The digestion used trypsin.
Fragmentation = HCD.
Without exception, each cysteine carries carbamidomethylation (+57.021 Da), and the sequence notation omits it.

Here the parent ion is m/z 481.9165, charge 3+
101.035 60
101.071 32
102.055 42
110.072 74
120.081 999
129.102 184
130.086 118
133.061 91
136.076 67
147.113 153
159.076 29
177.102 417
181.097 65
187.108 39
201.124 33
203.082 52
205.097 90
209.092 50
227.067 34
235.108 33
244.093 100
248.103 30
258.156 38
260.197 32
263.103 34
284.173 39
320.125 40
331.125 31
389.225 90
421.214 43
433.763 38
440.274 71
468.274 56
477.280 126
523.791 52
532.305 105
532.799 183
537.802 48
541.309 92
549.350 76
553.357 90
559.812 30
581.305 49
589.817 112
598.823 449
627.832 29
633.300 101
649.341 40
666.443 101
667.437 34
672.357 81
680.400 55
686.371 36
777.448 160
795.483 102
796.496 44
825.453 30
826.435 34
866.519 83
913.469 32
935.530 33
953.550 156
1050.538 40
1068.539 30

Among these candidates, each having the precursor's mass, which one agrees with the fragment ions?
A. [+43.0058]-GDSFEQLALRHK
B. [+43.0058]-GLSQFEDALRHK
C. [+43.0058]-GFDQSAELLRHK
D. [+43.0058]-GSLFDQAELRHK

(C)
Ion types: b and y; matched: 6 for A, 6 for B, 15 for C and 6 for D.

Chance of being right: 0.99
Peaks accounted for:
mz,ion
147.113,y1
284.173,y2
440.274,y3
553.357,y4
666.443,y5
795.483,y6
866.519,y7
433.763,y7++
953.550,y8
477.280,y8++
541.309,y9++
598.823,y10++
672.357,y11++
101.035,b1
248.103,b2
129.102,y1-H2O
130.086,y1-NH3
468.274,y8-H2O++
532.305,y9-H2O++
532.799,y9-NH3++
589.817,y10-H2O++
159.076,int SA
235.108,int FD-CO
244.093,int DQ
263.103,int FD
331.125,int DQS
101.071,immonium Q
102.055,immonium E
110.072,immonium H
120.081,immonium F